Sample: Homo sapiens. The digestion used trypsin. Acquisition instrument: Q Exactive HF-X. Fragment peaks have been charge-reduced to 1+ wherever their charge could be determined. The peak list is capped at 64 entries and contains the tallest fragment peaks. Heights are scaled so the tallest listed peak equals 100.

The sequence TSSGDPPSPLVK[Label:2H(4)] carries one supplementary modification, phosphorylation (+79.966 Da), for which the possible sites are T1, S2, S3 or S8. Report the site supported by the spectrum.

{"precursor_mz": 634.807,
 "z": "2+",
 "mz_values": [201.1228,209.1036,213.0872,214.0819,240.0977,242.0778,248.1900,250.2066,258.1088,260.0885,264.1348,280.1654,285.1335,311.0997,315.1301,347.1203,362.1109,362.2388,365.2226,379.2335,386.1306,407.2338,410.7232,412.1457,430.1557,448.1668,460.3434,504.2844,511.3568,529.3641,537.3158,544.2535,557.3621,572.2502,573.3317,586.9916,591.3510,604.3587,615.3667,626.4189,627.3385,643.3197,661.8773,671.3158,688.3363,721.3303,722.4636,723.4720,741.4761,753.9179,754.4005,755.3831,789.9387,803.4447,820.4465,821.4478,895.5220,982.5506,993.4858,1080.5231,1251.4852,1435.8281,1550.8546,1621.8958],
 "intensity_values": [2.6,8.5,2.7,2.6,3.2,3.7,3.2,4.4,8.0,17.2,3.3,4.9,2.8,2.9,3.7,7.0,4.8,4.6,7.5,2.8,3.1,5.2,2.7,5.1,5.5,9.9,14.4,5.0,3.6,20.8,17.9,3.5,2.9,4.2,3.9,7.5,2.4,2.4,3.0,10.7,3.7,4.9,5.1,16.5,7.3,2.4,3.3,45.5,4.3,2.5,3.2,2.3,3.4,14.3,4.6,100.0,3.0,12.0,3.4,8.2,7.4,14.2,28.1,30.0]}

Take b5+ at 448.1668, y5+ at 627.3385 and y7+ at 821.4478: this evidence fits S8 and not S3. Compatible with b5+ at 448.1668, y7+ at 821.4478 and y10+ at 1080.5231: S8. Not compatible: S2. b5+ at 448.1668, y7+ at 821.4478 and y10+ at 1080.5231 can be matched with the modification on S8, but not with it on T1. It is on S8, making the peptide TSSGDPPS[Phospho]PLVK[Label:2H(4)].

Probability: 99%
Assignments: int(DP) 213.0872, int(SGD-H2O) 242.0778, y2+ 250.2066, b3-H2O+ 258.1088, int(SGD) 260.0885, b4-H2O+ 315.1301, int(SSGD) 347.1203, int(PPS[Phospho]) 362.1109, y7-H3PO4++ 362.2388, b5-H2O+ 430.1557, b5+ 448.1668, y4+ 460.3434, y5-H3PO4+ 529.3641, int(PPS[Phospho]PL) 572.2502, y6-H3PO4+ 626.4189, y5+ 627.3385, int(PPS[Phospho]PLV) 671.3158, y7-H3PO4+ 723.4720, y7-H2O+ 803.4447, y7+ 821.4478, y9-H3PO4+ 895.5220, y10-H3PO4+ 982.5506, y9+ 993.4858, y10+ 1080.5231